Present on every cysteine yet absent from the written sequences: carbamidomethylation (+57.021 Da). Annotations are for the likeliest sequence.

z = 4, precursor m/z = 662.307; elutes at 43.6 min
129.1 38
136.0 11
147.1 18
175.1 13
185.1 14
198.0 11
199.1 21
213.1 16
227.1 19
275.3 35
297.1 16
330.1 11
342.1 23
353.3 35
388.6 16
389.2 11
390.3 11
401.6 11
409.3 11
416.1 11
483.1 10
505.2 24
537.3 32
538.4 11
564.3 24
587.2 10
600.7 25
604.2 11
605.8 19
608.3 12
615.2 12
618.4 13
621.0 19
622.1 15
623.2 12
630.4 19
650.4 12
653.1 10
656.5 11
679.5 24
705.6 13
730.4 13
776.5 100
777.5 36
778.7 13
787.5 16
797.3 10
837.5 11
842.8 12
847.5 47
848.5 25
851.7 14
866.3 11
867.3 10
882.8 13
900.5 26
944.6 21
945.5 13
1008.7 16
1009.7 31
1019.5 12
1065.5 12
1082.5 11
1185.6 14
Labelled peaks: y1 +K (147.1), y2 +K (275.3), y3 +D (390.3), y4 +F (537.3), y9 (1185.6), y11++ +GD (679.5), y13++ +DT (787.5), y15++ +PE (900.5), b6 (564.3), b8 +PD (776.5), b9 +A (847.5), b10 +P (944.6), y1-H2O (129.1), y5-H2O (618.4), y6-NH3 (837.5), y4 M+1 (538.4), b8 M+1 (777.5), b9 M+1 (848.5), b10 M+1 (945.5)
Peptide call: APARPAPDAPEDTGDSDEW(diox)VFDKK [probable, 85%]
Elemental formula: C114H168N30O43
Theoretical neutral mass: 2645.1882 Da
Share of listed intensity explained: 44%
Bonds covered: 11 of 23
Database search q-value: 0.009
Taxon: Homo sapiens
Precursor neutral mass: 2645.199 Da
Order taken from the database: A1-A6, P7-D8, D12-T13, G14-D15, S16-V20

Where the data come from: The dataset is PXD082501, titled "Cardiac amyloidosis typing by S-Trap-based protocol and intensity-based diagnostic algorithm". Sample species: Homo sapiens. Recorded for this sample: material: endomyocardial biopsy, amyloid-rich microdissected area; clinical group: cardiac amyloidosis; extract: S-Trap tryptic digest. Protein digestion was performed with trypsin. MS/MS on Orbitrap Fusion, fragmentation by HCD. Low-resolution MS/MS; allow 0.5 m/z on fragment masses.